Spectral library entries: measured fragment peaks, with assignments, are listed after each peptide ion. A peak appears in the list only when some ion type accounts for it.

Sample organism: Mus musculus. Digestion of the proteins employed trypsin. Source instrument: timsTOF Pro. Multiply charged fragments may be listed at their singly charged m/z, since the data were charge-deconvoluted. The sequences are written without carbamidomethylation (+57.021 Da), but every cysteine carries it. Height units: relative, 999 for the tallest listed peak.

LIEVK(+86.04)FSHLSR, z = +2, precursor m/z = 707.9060
356.218 : 40 = b3
375.233 : 11 = y3
512.293 : 17 = y4
599.326 : 36 = y5
651.365 : 19 = y10^2
746.394 : 134 = y6
960.523 : 107 = y7
1059.594 : 81 = y8
1170.620 : 41 = y9-H2O
1188.632 : 175 = y9
1414.804 : 999 = precursor
Match confidence: good, 90%

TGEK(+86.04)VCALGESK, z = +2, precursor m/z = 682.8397
420.207 : 32 = y4
502.252 : 42 = b4
530.277 : 13 = y9-H2O^2
533.291 : 14 = y5
601.317 : 87 = b5
604.336 : 15 = y6
761.348 : 12 = b6
764.359 : 145 = y7
832.390 : 15 = b7
845.411 : 13 = y8-H2O
863.424 : 103 = y8
1077.558 : 29 = y9
1188.585 : 14 = y10-H2O
1206.599 : 30 = y10
1364.675 : 999 = precursor
Match confidence: good, 90%

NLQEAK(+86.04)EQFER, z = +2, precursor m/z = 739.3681
356.196 : 19 = b3
485.239 : 26 = b4
579.282 : 29 = y4
708.331 : 42 = y5
899.438 : 10 = b7
922.463 : 52 = y6
993.499 : 62 = y7
1122.545 : 57 = y8
1232.577 : 26 = y9-H2O
1250.599 : 76 = y9
1363.684 : 18 = y10
1477.734 : 999 = precursor
Match confidence: good, 90%